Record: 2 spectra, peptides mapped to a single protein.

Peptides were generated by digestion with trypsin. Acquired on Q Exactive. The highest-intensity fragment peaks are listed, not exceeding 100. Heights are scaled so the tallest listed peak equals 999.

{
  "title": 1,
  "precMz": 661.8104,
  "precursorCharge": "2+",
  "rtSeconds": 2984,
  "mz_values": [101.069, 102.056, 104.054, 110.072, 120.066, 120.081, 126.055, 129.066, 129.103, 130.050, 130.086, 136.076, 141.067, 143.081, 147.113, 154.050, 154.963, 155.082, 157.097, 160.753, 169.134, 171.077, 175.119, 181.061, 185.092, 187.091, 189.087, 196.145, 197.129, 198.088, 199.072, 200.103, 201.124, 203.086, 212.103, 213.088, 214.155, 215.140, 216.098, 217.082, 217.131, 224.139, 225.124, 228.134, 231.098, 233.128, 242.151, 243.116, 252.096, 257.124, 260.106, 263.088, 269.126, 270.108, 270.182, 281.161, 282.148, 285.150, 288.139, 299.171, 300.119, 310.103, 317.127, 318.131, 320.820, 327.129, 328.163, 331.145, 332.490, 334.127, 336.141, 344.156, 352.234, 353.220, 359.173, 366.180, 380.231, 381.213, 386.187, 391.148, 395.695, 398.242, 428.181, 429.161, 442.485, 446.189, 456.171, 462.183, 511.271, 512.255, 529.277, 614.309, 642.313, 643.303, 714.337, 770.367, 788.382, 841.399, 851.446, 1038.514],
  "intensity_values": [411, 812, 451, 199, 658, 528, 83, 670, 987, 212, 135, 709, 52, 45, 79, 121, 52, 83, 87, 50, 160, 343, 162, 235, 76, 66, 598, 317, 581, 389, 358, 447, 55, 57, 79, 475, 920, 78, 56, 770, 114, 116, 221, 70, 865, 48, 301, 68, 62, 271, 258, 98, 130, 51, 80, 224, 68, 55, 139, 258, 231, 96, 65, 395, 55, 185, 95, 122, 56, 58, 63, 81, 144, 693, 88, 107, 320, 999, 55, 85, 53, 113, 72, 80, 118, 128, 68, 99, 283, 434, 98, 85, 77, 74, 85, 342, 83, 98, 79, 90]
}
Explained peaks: 120.066 = y1 +T, 336.141 = y3 +SE, 242.151 = b2 +QI, 299.171 = b3 +G, 398.242 = b4 +V, 529.277 = b5 +M, 788.382 = b8 +MAG, 102.056 = y1-18, 231.098 = y2-18, 318.131 = y3-18, 446.189 = y4-18, 224.139 = b2-18, 225.124 = b2-17, 281.161 = b3-18, 282.148 = b3-17, 380.231 = b4-18, 381.213 = b4-17, 511.271 = b5-18, 512.255 = b5-17, 642.313 = b6-18, 643.303 = b6-17, 714.337 = b7-17, 770.367 = b8-18, 841.399 = b9-18, 214.155 = a2, 200.103 = internal AGA, 257.124 = internal GAQ, 260.106 = internal MAG, 270.182 = internal IGV, 288.139 = internal GVM, 328.163 = internal AGAQ, 331.145 = internal MAGA, 334.127 = internal MMA, 344.156 = internal GAQS, 391.148 = internal MMAG, 104.054 = M immonium
Match: QIGVMMAGAQSET
Assignment confidence: 0.99

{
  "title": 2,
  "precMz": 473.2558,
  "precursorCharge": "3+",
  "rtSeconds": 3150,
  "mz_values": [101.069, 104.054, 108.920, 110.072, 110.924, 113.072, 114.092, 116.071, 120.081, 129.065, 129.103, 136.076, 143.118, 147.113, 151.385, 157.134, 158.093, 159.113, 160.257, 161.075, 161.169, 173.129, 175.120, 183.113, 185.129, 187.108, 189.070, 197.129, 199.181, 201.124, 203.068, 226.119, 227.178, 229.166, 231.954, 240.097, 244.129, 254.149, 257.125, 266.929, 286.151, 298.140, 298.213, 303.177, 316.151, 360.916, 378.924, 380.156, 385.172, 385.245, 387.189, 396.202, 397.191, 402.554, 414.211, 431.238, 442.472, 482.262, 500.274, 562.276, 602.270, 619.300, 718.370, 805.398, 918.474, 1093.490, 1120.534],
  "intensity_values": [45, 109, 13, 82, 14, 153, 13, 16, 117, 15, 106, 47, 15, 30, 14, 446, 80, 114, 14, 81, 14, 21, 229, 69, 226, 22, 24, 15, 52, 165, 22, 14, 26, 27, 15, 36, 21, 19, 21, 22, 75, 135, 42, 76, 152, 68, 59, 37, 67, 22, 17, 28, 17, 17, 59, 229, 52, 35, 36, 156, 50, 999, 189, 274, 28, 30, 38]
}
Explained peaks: 175.120 = y1 +R, 303.177 = y2 +Q, 431.238 = y3 +Q, 562.276 = y4 +M, 619.300 = y5 +G, 718.370 = y6 +V, 805.398 = y7 +S, 918.474 = y8 +I, 1120.534 = y10 +SD, 185.129 = b2 +AL, 298.213 = b3 +I, 385.245 = b4 +S, 500.274 = b5 +D, 158.093 = y1-17, 286.151 = y2-17, 414.211 = y3-17, 602.270 = y5-17, 482.262 = b5-18, 157.134 = a2, 159.113 = internal SV-28, 161.075 = internal GM-28, 173.129 = internal IS-28, 183.113 = internal IS-18, 187.108 = internal SV, 189.070 = internal GM, 199.181 = internal LI-28, 201.124 = internal IS, 203.068 = internal SD, 226.119 = internal SVG-18, 227.178 = internal LI, 244.129 = internal SVG, 257.125 = internal QQ, 298.140 = internal ISD-18, 316.151 = internal ISD, 104.054 = M immonium
Match: ALISDISVGMQQR
Assignment confidence: 0.99

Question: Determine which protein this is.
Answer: ABC transporter ATP-binding protein (yufO, A0A0B7GZ56, Treponema phagedenis).

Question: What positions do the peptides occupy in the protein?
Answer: ALISDISVGMQQR (140-152), QIGVMMAGAQSET (499-511).

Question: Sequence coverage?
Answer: Covered: 26 of 511 residues = 5%.